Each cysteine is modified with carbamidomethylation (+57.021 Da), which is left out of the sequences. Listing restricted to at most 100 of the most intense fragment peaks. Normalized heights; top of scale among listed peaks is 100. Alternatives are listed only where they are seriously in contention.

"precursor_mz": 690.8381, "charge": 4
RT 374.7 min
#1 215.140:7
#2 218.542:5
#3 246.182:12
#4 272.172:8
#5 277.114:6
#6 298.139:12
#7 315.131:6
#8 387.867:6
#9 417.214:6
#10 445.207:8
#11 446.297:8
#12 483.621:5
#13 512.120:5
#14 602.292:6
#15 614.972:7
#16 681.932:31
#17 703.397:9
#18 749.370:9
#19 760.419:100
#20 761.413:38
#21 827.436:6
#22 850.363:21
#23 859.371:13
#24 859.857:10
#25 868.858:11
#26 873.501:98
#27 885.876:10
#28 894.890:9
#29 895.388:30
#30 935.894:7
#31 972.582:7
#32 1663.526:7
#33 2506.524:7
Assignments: 246.182 y(2)+ +VK, 446.297 y(4)+ +SI, 703.397 y(6)+ +QE, 760.419 y(7)+ +G, 873.501 y(8)+ +I, 972.582 y(9)+ +V, 859.371 b(16)++, 894.890 b(17)++ +A, 215.140 y(4)-NH3++, 298.139 b(3)-H2O+, 445.207 b(4)-H2O+, 850.363 b(16)-H2O++, 885.876 b(17)-H2O++, 315.131 int GQE
Peptide call: ESVFLHADDKDGSSDNAVIGQESIVK [0.90]
Formula: C117H186N32O45; Theoretical neutral mass: 2759.3250 Da; Mass error: -0.6 ppm

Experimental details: Source species: Trichoplax sp. H2. Experimental condition: material: whole animals. Protease for the digest: trypsin. Tandem mass spectra were obtained on Q Exactive by means of HCD fragmentation.